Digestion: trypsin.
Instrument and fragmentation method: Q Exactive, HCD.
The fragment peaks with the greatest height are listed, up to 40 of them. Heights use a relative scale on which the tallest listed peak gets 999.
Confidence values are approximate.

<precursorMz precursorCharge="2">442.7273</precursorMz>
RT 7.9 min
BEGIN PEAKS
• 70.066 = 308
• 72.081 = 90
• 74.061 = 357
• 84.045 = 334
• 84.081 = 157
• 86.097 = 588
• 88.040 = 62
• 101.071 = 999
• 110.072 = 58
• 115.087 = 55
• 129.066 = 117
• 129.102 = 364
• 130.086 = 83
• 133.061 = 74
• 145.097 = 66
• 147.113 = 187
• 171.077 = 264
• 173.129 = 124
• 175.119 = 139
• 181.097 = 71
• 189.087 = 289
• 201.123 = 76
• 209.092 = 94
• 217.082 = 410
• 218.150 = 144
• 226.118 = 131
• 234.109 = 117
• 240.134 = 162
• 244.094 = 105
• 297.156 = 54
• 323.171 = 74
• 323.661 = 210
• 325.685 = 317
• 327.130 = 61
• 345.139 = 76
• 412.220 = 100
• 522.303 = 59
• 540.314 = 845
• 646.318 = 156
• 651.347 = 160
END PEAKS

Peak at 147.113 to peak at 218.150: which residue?
Observed difference: 71.037. Matching residue: alanine (A). Residue mass: 71.037.

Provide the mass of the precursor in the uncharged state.
It comes to 883.440 Da, via (m/z − 1.00728) × 2.

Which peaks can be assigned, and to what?
70.066,immonium P
74.061,a1+
84.045,immonium Q-NH3
84.081,immonium K-NH3
88.040,immonium D
101.071,immonium Q
129.102,y1-H2O+
130.086,y1-NH3+
147.113,y1+
189.087,a2+
201.123,y2-NH3+
217.082,b2+
218.150,y2+
297.156,internal-PQA
323.171,internal-QPP
327.130,b3-H2O+
345.139,b3+
540.314,y5+
651.347,y6-NH3+

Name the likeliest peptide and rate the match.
{"TDQPPQAK": "99%"}

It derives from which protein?
Heat shock 70 kDa protein 4 (Hspa4, Q61316), residues 563 to 570.

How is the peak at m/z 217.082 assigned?
mz=217.082; ion=b2+; description=the first 2 residues (TD), charge 1+